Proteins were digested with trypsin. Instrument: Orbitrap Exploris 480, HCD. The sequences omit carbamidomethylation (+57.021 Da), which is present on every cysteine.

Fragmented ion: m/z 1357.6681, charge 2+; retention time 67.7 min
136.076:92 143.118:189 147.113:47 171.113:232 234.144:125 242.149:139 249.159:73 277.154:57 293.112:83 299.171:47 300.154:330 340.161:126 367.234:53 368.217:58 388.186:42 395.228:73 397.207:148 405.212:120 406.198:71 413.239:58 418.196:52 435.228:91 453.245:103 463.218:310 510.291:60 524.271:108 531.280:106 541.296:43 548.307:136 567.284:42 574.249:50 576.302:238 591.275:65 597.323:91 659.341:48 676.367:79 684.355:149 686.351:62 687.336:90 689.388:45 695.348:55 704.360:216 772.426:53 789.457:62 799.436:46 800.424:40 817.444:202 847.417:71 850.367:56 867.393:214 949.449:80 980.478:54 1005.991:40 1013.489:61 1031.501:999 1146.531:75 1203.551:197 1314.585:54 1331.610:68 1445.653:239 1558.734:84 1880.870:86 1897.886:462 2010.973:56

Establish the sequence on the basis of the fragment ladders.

At charge 2+, a precursor m/z of 1357.6681 gives a neutral mass of 2713.322 Da.

The y ladder begins at 19.018 (water plus a proton) and is read from the C-terminus:
y1 147.113: +128.095 = K
y2 234.144: +87.031 = S
y3 397.207: +163.063 = Y
y4 510.291: +113.084 = L/I
y5 597.323: +87.032 = S
y6 684.355: +87.032 = S
y7 847.417: +163.062 = Y
y9 1031.501: +184.084 = possibly P + S (order not shown)
y10 1146.531: +115.030 = D
y11 1203.551: +57.020 = G
y12 1331.610: +128.059 = Q
y13 1445.653: +114.043 = N
y14 1558.734: +113.081 = L/I
y ion 1897.886: +339.152 = a gap of unknown composition
y ion 2010.973: +113.087 = L/I
What is left from the last y ion to MH+: 703.36 = a gap of unknown composition

b-ion ladder, read starting at the N-terminus, from a single proton (1.007):
b2 171.113: +170.106 = possibly A + V, or G + L/I (order not shown)
b3 300.154: +129.041 = E
b4 463.218: +163.064 = Y
b5 576.302: +113.084 = L/I
b6 704.360: +128.058 = Q
b7 817.444: +113.084 = L/I

What the steps support is <gap 170.106>EYLQL<gap 339.152>LNQGD<gap 184.084>YSSLYSK; they leave the rest open. Each L may be isoleucine.

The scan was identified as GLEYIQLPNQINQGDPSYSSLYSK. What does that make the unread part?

The gap of 170.106 is GL, calculated 170.106.
The gap of 339.152 is PNQ, calculated 339.154.
The gap of 184.084 is PS, calculated 184.085.
Total: 2713.324 Da calculated, 2713.322 Da from the precursor.

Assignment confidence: 99%
Fragment ions:
147.113	y_1 +K
234.144	y_2 +S
397.207	y_3 +Y
510.291	y_4 +L
597.323	y_5 +S
684.355	y_6 +S
847.417	y_7 +Y
1031.501	y_9 +PS
1146.531	y_10 +D
1203.551	y_11 +G
1331.610	y_12 +Q
1445.653	y_13 +N
1558.734	y_14 +I
1897.886	y_17 +PNQ
949.449	y_17++
2010.973	y_18 +L
1005.991	y_18++
171.113	b_2 +GL
300.154	b_3 +E
463.218	b_4 +Y
576.302	b_5 +I
704.360	b_6 +Q
817.444	b_7 +L
1013.489	y_9-H2O
1314.585	y_12-NH3
1880.870	y_17-NH3
686.351	b_6-H2O
687.336	b_6-NH3
799.436	b_7-H2O
800.424	b_7-NH3
143.118	a_2
548.307	a_5
676.367	a_6
242.149	internal-IQ
249.159	internal-YI-CO
277.154	internal-YI
293.112	internal-EY
340.161	internal-PNQ
388.186	internal-LEY-H2O
405.212	internal-YIQ
406.198	internal-LEY
453.245	internal-QLPN
567.284	internal-PNQIN
695.348	internal-PNQINQ
136.076	imm Y